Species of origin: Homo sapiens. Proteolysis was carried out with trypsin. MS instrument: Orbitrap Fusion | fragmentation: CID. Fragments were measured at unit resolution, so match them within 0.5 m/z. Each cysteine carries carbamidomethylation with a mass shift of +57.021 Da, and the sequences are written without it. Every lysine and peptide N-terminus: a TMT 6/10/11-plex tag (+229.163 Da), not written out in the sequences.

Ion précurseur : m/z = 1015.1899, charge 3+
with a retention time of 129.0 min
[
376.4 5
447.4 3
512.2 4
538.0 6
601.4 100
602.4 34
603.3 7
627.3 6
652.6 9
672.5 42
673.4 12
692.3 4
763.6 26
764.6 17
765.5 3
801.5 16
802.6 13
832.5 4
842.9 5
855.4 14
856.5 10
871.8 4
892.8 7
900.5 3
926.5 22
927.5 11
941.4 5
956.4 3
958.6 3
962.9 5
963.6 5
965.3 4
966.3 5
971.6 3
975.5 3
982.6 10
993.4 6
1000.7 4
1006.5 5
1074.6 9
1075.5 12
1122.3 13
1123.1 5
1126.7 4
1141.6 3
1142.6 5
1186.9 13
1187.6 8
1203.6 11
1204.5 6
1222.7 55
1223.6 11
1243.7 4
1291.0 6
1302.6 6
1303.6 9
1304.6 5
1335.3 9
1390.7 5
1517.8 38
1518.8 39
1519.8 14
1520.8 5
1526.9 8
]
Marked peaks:
  376.4 y1
  447.4 y2
  601.4 y4
  672.5 y5
  801.5 y6
  900.5 y7
  1243.7 y10
  1526.9 y13
  692.3 b4
  975.5 b7
  1074.6 b8
  1203.6 b9
  1302.6 b10
  1517.8 b12
  1122.3 b19++
  1186.9 b20++
  832.5 a6
  763.6 b5 or y13++
  602.4 y4 13C
  673.4 y5 13C
  1204.5 b9 13C
  1518.8 b12 13C
Potential peptides:
1. TDVM[Oxidation]APDVEVSQPSVEVDVEAPGAK [99%]
Modifications: oxidation on M4
Bond coverage: 13 of 24
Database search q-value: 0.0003
Source protein: Protein AHNAK2 (AHNAK2, Q8IVF2)
Location: 2435-2459
Organism: Homo sapiens
Neutral mass: 3042.548 Da
Residues whose order the peaks leave open: T1-M4, A5-D7, S11-Q12, P13-V15, E16-D18, P22-G23